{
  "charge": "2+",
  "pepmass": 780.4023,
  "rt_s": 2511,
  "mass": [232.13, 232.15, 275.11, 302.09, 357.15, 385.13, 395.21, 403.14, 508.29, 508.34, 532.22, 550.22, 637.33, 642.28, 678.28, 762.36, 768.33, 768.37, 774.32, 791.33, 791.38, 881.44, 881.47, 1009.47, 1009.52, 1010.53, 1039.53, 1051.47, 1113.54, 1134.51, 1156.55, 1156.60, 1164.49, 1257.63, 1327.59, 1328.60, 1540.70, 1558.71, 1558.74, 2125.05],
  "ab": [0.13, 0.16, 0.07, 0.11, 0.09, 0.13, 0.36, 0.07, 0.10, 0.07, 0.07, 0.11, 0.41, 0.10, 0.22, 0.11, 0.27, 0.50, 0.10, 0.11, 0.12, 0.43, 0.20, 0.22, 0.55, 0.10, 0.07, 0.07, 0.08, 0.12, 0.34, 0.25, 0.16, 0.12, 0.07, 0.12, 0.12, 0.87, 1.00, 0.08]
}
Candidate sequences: unassigned
Neutral mass: 1558.790 Da

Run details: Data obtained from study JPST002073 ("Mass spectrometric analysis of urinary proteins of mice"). The sample material stems from Mus musculus. Recorded for this sample: material: urine. The proteins underwent trypsin digestion. The spectra were recorded on TripleTOF 5600.